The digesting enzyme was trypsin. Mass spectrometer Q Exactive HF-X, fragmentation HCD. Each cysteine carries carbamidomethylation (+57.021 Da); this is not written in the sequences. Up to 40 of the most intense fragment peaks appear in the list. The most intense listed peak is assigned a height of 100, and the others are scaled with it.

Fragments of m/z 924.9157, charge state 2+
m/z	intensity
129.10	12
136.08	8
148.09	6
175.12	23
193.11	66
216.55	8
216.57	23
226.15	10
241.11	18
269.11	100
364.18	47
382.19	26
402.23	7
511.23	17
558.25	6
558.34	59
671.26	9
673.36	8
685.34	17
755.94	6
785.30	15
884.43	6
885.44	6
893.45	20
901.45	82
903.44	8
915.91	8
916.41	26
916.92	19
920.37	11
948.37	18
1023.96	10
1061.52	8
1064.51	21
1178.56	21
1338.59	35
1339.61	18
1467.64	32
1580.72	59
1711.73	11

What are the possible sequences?
HMLECNYPMDNGIVR - 99%

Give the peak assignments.
136.08 [imm. Y] | 175.12 [y1] | 241.11 [a2] | 269.11 [b2] | 364.18 [b3-H2O] | 382.19 [b3] | 511.23 [b4] | 558.34 [y5] | 671.26 [b5] | 673.36 [y6] | 785.30 [b6] | 884.43 [y8-NH3] | 885.44 [y8-NH3 isotope] | 901.45 [y8] | 915.91 [precursor-H2O 2+] | 916.41 [precursor-NH3 2+] | 920.37 [a7] | 948.37 [b7] | 1064.51 [y9] | 1178.56 [y10] | 1338.59 [y11] | 1467.64 [y12] | 1580.72 [y13]

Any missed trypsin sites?
Count: 0.